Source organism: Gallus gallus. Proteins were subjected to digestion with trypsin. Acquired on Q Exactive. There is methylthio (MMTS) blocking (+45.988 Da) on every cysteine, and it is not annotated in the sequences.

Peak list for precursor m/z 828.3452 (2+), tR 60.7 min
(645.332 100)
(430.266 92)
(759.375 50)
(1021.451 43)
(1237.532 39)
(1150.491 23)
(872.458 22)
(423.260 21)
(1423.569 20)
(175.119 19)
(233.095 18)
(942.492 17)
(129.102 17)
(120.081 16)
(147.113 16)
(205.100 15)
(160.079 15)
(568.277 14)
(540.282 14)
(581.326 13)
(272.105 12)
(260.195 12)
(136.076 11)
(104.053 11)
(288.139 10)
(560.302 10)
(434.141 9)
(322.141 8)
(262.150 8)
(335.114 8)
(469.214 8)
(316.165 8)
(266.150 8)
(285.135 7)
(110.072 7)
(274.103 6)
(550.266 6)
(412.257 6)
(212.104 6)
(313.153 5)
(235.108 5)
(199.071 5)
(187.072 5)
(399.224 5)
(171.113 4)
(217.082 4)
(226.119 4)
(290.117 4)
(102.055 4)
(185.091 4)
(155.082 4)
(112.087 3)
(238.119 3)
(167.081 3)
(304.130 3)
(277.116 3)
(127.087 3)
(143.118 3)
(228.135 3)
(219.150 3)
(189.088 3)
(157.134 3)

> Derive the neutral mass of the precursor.
Evaluating 2 × (m/z − 1.00728) gives 1654.676 Da.

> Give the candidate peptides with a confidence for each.
MTGESECLNPSAQSR
Confidence in the match: secure

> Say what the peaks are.
175.12 [y1 +R], 262.15 [y2 +S], 645.33 [y6], 759.38 [y7 +N], 872.46 [y8 +L], 1021.45 [y9 +C], 1150.49 [y10 +E], 1237.53 [y11 +S], 233.10 [b2 +MT], 290.12 [b3 +G], 272.11 [b3-H2O], 205.10 [a2], 167.08 [PS-H2O internal], 185.09 [PS internal], 187.07 [GE internal], 189.09 [ES-CO internal], 199.07 [ES-H2O internal], 212.10 [NP internal], 217.08 [ES internal], 228.14 [LN internal], 274.10 [GES internal], 102.06 [immonium E], 104.05 [immonium M], 112.09 [immonium R-NH3]